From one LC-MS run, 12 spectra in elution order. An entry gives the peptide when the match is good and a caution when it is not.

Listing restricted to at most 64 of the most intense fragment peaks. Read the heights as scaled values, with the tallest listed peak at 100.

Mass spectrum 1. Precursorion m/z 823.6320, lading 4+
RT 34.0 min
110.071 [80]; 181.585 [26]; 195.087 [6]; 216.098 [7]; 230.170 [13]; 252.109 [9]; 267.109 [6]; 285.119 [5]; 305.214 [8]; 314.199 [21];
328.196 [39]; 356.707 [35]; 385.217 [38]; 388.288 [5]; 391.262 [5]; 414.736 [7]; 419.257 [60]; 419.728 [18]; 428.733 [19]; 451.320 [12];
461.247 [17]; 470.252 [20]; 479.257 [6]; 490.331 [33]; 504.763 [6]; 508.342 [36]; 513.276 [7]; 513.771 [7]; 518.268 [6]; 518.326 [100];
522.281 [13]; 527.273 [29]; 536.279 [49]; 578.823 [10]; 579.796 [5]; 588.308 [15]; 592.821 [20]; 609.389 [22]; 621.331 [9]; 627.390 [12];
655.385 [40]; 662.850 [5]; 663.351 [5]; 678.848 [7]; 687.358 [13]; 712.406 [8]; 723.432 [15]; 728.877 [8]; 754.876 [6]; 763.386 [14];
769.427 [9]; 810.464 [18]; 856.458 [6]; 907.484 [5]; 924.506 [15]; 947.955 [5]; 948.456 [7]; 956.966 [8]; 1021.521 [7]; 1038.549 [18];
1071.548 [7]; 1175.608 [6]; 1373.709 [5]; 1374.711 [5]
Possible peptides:
* (+304.21)-NVHGGSTNLGT(+79.97)NNST(+79.97)PTHNNSNTGK(+304.21) (0.75)
* (+304.21)-NVHGGSTNLGTNNS(+79.97)T(+79.97)PTHNNSNTGK(+304.21) (0.20)
* (+304.21)-NVHGGSTNLGT(+79.97)NNS(+79.97)TPTHNNSNTGK(+304.21) (0.05)
Fragment ions under the best match: 451.320 y1, 508.342 y2, 609.389 y3, 723.432 y4, 810.464 y5, 924.506 y6, 1038.549 y7, 1175.608 y8, 588.308 y8^2, 1373.709 y10, 687.358 y10^2, 419.257 b1, 518.326 b2, 655.385 b3, 328.196 b3^2, 712.406 b4, 356.707 b4^2, 769.427 b5, 385.217 b5^2, 856.458 b6, 428.733 b6^2, 479.257 b7^2, 1071.548 b8, 536.279 b8^2, 592.821 b9^2, 621.331 b10^2, 907.484 y6-NH3, 1021.521 y7-NH3, 579.796 y8-NH3^2, 678.848 y10-NH3^2, 728.877 y11-H3PO4^2, 419.728 b6-H2O^2, 470.252 b7-H2O^2, 527.273 b8-H2O^2, 662.850 b11-H3PO4^2, 391.262 a1, 490.331 a2, 627.390 a3, 195.087 internal-HG, 216.098 internal-TN, 252.109 internal-HN, 110.071 Imm-H, 305.214 tag ion, 663.351 b11-H3PO4^2 iso1, 1374.711 y10 iso1

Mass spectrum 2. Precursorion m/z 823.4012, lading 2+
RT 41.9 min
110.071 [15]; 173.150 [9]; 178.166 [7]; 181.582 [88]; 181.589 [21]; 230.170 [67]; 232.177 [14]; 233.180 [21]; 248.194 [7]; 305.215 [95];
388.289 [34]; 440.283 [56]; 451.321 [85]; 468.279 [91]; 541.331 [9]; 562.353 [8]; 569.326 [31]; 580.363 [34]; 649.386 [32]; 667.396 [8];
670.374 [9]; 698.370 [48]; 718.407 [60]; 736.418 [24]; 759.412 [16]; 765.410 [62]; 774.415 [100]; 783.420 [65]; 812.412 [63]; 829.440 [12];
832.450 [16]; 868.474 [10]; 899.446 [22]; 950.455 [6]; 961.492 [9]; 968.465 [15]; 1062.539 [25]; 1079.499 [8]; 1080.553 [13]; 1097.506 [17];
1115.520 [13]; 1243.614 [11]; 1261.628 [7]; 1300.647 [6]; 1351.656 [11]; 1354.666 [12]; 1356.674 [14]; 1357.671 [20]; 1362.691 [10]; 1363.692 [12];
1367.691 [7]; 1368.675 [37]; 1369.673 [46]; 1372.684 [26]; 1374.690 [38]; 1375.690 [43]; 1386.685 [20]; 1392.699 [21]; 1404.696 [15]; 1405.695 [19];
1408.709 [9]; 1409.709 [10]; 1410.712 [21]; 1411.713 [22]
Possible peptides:
* (+304.21)-YTENSS(+79.97)EK(+304.21) (0.95)
* (+304.21)-YTENS(+79.97)SEK(+304.21) (0.05)
Fragment ions under the best match: 451.321 y1, 580.363 y2, 468.279 b1, 569.326 b2, 698.370 b3, 812.412 b4, 899.446 b5, 562.353 y2-H2O, 649.386 y3-H3PO4, 736.418 y4-H3PO4, 1080.553 y7-H3PO4, 968.465 b6-H3PO4, 1097.506 b7-H3PO4, 440.283 a1, 541.331 a2, 670.374 a3, 774.415 precursor-H3PO4^2, 305.215 tag ion

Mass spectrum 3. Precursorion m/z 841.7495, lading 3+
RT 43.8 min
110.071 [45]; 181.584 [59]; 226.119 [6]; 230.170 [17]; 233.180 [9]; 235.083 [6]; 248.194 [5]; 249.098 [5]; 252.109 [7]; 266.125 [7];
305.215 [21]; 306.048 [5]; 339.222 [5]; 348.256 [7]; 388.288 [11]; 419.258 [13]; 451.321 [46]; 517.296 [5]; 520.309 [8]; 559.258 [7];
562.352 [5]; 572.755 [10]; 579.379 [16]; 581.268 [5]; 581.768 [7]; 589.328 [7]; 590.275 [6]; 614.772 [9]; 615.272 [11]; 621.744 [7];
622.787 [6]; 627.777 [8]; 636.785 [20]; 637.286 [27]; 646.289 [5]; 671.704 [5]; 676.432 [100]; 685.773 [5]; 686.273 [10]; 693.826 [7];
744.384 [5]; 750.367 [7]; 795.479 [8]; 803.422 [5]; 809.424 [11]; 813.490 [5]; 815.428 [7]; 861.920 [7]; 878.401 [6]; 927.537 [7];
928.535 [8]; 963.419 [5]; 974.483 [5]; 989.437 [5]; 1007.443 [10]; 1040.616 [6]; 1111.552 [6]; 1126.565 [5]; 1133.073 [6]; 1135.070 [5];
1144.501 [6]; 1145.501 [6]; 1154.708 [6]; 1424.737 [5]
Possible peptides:
* (+304.21)-NTS(+79.97)C(+57.02)EEHQIINHPQK(+304.21) (0.95)
Fragment ions: 451.321 y1, 579.379 y2, 676.432 y3, 813.490 y4, 927.537 y5, 1040.616 y6, 419.258 b1, 520.309 b2, 621.744 b7^2, 685.773 b8^2, 562.352 y2-NH3, 795.479 y4-H2O, 589.328 b3-H3PO4, 878.401 b5-H3PO4, 1007.443 b6-H3PO4, 1144.501 b7-H3PO4, 572.755 b7-H3PO4^2, 636.785 b8-H3PO4^2, 226.119 internal-PQ, 252.109 internal-NH, 266.125 internal-HQ, 110.071 Imm-H, 305.215 tag ion, 637.286 b8-H3PO4^2 iso1, 928.535 y5 iso1, 1145.501 b7-H3PO4 iso1

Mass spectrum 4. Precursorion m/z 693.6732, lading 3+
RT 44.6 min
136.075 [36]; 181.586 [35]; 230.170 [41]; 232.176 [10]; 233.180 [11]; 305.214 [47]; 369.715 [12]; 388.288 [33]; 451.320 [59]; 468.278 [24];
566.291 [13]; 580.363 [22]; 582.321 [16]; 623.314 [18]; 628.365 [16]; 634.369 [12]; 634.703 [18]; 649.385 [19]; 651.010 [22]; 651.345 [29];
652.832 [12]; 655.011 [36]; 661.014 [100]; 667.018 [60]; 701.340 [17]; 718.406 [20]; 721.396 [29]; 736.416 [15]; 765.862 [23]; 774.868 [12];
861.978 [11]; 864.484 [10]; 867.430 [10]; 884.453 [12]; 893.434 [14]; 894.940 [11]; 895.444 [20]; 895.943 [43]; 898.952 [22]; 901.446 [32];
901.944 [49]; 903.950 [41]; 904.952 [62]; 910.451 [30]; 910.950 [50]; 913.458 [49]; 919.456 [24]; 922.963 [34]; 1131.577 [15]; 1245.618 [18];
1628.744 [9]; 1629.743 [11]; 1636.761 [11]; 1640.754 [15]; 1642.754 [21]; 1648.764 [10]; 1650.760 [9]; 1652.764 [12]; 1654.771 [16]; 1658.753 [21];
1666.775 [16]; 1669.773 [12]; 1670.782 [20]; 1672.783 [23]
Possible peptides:
* (+304.21)-YNRYTENSS(+79.97)EK(+304.21) (0.95)
Fragment ions: 451.320 y1, 580.363 y2, 468.278 b1, 582.321 b2, 369.715 b3^2, 1131.577 b6, 566.291 b6^2, 1245.618 b7, 623.314 b7^2, 649.385 y3-H3PO4, 736.416 y4-H3PO4, 721.396 b3-NH3, 884.453 b4-NH3, 701.340 b9-H3PO4^2, 765.862 b10-H3PO4^2, 661.014 precursor-H3PO4^3, 136.075 Imm-Y, 305.214 tag ion

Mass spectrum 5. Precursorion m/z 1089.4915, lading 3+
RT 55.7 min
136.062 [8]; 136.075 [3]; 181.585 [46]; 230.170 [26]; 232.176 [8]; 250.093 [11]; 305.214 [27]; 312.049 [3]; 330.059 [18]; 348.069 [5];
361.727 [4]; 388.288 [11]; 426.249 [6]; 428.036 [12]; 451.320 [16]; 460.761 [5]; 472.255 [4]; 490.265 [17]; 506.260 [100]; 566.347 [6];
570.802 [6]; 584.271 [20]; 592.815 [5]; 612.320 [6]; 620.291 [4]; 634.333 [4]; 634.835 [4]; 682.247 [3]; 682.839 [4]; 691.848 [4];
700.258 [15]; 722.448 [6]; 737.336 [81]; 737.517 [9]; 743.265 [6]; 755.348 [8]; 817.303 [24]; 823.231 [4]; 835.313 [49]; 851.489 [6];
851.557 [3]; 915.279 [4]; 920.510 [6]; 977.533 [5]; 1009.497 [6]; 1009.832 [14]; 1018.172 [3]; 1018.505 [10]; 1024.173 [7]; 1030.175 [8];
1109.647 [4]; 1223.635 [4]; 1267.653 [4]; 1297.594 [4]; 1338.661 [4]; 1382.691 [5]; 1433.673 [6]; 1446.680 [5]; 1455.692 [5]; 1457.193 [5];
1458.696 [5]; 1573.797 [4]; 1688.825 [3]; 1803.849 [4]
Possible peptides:
* (+304.21)-K(+304.21)NEEEGYDDDT(+79.97)YTS(+79.97)ERDK(+304.21) (0.65)
* (+304.21)-K(+304.21)NEEEGYDDDTYT(+79.97)S(+79.97)ERDK(+304.21) (0.20)
* something else (0.15)
Fragment ions under the best match: 451.320 y1, 566.347 y2, 722.448 y3, 361.727 y3^2, 851.489 y4, 426.249 y4^2, 737.517 b1, 851.557 b2, 1109.647 b4, 1573.797 b8, 1688.825 b9, 1803.849 b10, 920.510 y5-H3PO4, 460.761 y5-H3PO4^2, 592.815 y7-H3PO4^2, 136.075 Imm-Y, 305.214 tag ion

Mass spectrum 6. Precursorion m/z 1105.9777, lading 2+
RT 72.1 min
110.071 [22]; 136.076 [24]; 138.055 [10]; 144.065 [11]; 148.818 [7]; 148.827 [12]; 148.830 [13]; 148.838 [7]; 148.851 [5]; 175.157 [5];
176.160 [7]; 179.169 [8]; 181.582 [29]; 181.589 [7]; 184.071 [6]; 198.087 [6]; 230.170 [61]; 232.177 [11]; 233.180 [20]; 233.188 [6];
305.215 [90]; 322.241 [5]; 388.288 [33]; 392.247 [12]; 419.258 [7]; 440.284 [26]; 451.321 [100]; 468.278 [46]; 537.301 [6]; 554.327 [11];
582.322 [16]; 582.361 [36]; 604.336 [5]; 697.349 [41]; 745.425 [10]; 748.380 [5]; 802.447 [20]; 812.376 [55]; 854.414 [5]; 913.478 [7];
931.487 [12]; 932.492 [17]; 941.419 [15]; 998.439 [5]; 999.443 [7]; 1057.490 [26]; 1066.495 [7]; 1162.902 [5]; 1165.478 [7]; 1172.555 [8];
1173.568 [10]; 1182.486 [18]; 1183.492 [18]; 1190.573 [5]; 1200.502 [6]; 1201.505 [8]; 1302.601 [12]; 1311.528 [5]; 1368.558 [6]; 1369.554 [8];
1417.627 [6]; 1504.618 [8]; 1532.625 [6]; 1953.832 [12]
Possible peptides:
* (+304.21)-YNDDEGS(+79.97)DEGYMK(+304.21) (0.99)
Fragment ions: 451.321 y1, 582.361 y2, 745.425 y3, 802.447 y4, 931.487 y5, 468.278 b1, 582.322 b2, 697.349 b3, 812.376 b4, 941.419 b5, 998.439 b6, 913.478 y5-H2O, 1172.555 y8-H3PO4, 1182.486 b8-H3PO4, 1311.528 b9-H3PO4, 1368.558 b10-H3PO4, 440.284 a1, 554.327 a2, 136.076 Imm-Y, 305.215 tag ion, 1173.568 y8-H3PO4 iso1, 1183.492 b8-H3PO4 iso1, 1369.554 b10-H3PO4 iso1

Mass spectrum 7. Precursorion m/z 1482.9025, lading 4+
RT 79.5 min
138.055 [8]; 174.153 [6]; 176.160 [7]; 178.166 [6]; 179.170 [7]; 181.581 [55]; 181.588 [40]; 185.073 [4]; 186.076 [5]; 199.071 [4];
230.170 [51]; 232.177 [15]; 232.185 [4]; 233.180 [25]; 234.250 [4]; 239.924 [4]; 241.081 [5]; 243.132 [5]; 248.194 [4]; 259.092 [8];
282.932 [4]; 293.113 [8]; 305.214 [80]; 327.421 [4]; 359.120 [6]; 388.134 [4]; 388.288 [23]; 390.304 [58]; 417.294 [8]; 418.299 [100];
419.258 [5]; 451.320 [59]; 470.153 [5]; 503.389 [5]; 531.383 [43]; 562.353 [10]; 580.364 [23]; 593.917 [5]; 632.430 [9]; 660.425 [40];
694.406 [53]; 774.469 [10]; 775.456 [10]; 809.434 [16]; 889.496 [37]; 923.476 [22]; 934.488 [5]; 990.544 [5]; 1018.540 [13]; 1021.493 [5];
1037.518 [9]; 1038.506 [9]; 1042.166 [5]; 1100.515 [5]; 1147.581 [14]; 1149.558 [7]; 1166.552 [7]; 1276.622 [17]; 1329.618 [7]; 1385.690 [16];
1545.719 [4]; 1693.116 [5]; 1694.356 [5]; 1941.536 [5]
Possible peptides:
* (+304.21)-ILENDEEEAT(+79.97)DDNEEK(+304.21)NEEEK(+304.21)NDDNEEEEEYENNDNEK(+304.21) (0.90)
Fragment ions: 451.320 y1, 580.364 y2, 694.406 y3, 809.434 y4, 923.476 y5, 1037.518 y6, 1166.552 y7, 1329.618 y8, 418.299 b1, 531.383 b2, 660.425 b3, 774.469 b4, 889.496 b5, 1018.540 b6, 1147.581 b7, 1276.622 b8, 562.353 y2-H2O, 1545.719 b11-H3PO4, 390.304 a1, 503.389 a2, 632.430 a3, 990.544 a6, 241.081 internal-EE-H2O, 243.132 internal-LE, 259.092 internal-EE, 293.113 internal-EY, 359.120 internal-END, 388.134 internal-EEE, 305.214 tag ion

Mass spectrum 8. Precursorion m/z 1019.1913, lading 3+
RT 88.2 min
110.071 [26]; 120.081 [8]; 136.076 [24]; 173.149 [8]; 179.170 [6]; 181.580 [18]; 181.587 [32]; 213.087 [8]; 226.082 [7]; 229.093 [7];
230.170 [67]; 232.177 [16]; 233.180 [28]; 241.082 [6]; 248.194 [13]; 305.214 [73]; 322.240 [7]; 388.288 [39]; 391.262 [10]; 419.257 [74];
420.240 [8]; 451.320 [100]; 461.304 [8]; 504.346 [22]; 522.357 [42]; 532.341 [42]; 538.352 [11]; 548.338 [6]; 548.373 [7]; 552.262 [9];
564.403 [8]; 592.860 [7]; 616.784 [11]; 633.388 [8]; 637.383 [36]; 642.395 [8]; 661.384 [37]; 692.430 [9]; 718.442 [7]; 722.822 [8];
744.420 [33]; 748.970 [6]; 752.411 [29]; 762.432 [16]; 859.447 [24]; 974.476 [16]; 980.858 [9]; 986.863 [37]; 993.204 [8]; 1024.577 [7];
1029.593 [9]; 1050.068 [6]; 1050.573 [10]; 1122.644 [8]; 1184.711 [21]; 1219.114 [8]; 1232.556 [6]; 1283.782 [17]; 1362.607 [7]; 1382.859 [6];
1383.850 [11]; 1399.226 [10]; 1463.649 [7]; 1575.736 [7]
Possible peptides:
* (+304.21)-NIET(+79.97)DDEEETLVVK(+304.21)DDAK(+304.21) (0.99)
Fragment ions: 451.320 y1, 522.357 y2, 637.383 y3, 752.411 y4, 1184.711 y5, 592.860 y5^2, 1283.782 y6, 642.395 y6^2, 1382.859 y7, 1050.068 y13^2, 419.257 b1, 532.341 b2, 661.384 b3, 744.420 b4-H3PO4, 859.447 b5-H3PO4, 974.476 b6-H3PO4, 1232.556 b8-H3PO4, 1575.736 b11-H3PO4, 391.262 a1, 504.346 a2, 633.388 a3, 548.338 internal-K(+304.21)D, 762.432 internal-VK(+304.21)DD, 305.214 tag ion, 1050.573 y13^2 iso1

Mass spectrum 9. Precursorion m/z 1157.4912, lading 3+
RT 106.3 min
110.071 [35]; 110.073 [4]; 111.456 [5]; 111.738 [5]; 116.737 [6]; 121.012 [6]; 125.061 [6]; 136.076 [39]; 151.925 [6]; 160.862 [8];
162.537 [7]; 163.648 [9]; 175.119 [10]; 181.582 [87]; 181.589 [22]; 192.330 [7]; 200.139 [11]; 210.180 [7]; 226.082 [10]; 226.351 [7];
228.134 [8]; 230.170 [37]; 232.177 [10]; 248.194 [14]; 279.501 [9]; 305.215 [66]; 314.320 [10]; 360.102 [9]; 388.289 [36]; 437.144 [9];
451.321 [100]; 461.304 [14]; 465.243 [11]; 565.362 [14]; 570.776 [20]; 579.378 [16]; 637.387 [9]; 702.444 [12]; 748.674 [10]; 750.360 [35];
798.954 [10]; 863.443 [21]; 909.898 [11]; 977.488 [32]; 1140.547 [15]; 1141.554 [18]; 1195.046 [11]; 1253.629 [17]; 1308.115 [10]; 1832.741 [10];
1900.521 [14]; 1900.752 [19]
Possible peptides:
* (+304.21)-DESNLNYLHS(+79.97)DDEVFMDNSS(+79.97)DQK(+304.21) (0.35)
* (+304.21)-DESNLNYLHSDDEVFMDNS(+79.97)S(+79.97)DQK(+304.21) (0.30)
* (+304.21)-DESNLNYLHS(+79.97)DDEVFMDNS(+79.97)SDQK(+304.21) (0.25)
Fragment ions under the best match: 451.321 y1, 579.378 y2, 750.360 b4, 863.443 b5, 977.488 b6, 1140.547 b7, 1253.629 b8, 360.102 internal-DDE, 110.071 Imm-H, 136.076 Imm-Y, 305.215 tag ion, 1141.554 b7 iso1

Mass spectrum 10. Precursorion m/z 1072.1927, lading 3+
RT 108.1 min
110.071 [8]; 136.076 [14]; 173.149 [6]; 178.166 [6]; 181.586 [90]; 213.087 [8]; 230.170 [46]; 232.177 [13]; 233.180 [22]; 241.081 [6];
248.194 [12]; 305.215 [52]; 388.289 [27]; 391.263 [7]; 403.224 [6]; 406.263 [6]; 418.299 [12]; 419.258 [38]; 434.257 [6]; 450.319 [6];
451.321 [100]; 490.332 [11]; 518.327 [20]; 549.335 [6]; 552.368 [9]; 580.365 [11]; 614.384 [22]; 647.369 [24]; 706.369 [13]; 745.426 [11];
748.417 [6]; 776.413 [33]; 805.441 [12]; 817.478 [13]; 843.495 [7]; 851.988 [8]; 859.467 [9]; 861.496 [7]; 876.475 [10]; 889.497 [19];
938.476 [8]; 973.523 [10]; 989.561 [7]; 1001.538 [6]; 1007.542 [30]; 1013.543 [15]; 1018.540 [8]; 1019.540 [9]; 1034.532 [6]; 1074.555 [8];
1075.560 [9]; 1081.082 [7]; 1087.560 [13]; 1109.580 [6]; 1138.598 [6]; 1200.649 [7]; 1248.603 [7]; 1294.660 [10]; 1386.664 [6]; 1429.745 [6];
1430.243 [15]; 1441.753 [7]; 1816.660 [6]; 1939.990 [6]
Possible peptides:
* (+304.21)-NVEELES(+79.97)LK(+304.21)S(+79.97)AGDTNNMYK(+304.21) (0.95)
Fragment ions: 451.321 y1, 614.384 y2, 745.426 y3, 859.467 y4, 1074.555 y6, 419.258 b1, 518.327 b2, 647.369 b3, 776.413 b4, 889.497 b5, 1018.540 b6, 1386.664 y10-H3PO4, 1087.560 b7-H3PO4, 1200.649 b8-H3PO4, 391.263 a1, 490.332 a2, 748.417 a4, 861.496 a5, 136.076 Imm-Y, 305.215 tag ion, 1019.540 b6 iso1, 1075.560 y6 iso1

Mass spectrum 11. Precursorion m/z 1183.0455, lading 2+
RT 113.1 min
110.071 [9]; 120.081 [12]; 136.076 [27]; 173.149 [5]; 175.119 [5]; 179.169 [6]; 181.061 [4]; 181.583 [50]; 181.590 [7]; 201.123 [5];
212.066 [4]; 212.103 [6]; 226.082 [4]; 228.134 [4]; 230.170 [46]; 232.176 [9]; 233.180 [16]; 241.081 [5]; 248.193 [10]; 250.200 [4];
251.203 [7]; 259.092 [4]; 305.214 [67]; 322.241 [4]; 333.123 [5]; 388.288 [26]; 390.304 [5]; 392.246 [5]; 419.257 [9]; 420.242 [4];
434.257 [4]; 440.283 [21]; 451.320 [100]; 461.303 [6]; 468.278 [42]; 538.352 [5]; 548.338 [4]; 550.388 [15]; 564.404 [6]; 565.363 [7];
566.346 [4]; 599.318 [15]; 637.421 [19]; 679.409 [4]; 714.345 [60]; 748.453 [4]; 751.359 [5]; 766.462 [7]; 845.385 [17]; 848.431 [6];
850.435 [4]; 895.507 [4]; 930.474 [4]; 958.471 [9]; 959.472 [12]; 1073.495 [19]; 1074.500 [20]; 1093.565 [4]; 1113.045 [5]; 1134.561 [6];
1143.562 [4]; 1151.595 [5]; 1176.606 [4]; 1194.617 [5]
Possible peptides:
* (+304.21)-YMDMLDTS(+79.97)EEESVK(+304.21) (0.70)
* (+304.21)-YMDMLDT(+79.97)SEEESVK(+304.21) (0.30)
Fragment ions under the best match: 451.320 y1, 550.388 y2, 637.421 y3, 766.462 y4, 895.507 y5, 468.278 b1, 599.318 b2, 714.345 b3, 845.385 b4, 958.471 b5, 1073.495 b6, 748.453 y4-H2O, 1093.565 y7-H3PO4, 1194.617 y8-H3PO4, 440.283 a1, 930.474 a5, 241.081 internal-EE-H2O, 259.092 internal-EE, 136.076 Imm-Y, 305.214 tag ion, 1074.500 b6 iso1

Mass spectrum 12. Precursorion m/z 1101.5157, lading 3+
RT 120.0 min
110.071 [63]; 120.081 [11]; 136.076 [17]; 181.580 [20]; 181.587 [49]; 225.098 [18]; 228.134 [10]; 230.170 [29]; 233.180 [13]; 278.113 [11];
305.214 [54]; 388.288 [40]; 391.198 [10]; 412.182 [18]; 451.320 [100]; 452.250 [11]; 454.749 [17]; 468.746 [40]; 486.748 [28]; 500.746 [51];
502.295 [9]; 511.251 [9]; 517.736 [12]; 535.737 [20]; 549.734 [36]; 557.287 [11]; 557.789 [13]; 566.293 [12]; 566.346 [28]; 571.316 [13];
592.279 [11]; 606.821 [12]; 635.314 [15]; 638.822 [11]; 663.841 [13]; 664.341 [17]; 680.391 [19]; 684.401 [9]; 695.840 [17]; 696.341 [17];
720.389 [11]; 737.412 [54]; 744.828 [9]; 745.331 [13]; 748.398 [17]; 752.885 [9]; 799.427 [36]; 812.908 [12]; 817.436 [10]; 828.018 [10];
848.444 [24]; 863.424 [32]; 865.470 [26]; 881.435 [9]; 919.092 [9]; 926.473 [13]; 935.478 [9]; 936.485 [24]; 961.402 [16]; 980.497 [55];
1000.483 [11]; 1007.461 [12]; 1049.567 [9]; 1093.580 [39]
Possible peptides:
* (+304.21)-M(+15.99)NS(+79.97)IDHIYNIDS(+79.97)LNVIDQGNDK(+304.21) (0.99)
Fragment ions: 451.320 y1, 566.346 y2, 680.391 y3, 737.412 y4, 865.470 y5, 980.497 y6, 1093.580 y7, 452.250 b1, 566.293 b2, 961.402 b5, 549.734 b6^2, 744.828 b9^2, 720.389 y4-NH3, 848.444 y5-NH3, 502.295 b2-CH4SO, 635.314 b3-H3PO4, 748.398 b4-H3PO4, 863.424 b5-H3PO4, 1000.483 b6-H3PO4, 500.746 b6-H3PO4^2, 557.287 b7-H3PO4^2, 638.822 b8-H3PO4^2, 695.840 b9-H3PO4^2, 228.134 internal-NI, 278.113 internal-YN, 391.198 internal-IYN, 110.071 Imm-H, 136.076 Imm-Y, 305.214 tag ion, 557.789 b7-H3PO4^2 iso1, 696.341 b9-H3PO4^2 iso1, 745.331 b9^2 iso1

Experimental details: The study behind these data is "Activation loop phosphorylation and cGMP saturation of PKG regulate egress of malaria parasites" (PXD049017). Taxon: Plasmodium falciparum 3D7. Recorded for this sample: strain: 3D7; material: schizonts; treatment: compound 2 for 2 h then washout for 15 min; extract: phosphopeptides (SMOAC TiO2 and Fe-NTA), high pH reversed-phase fraction; tmt mix: PKG-GFP control, pkg T695A and pkg T695E lines (rapamycin treated), 3 biological x 2 technical replicates; fraction: 4. Proteins were digested with trypsin. Mass spectrometer Orbitrap Eclipse, fragmentation HCD.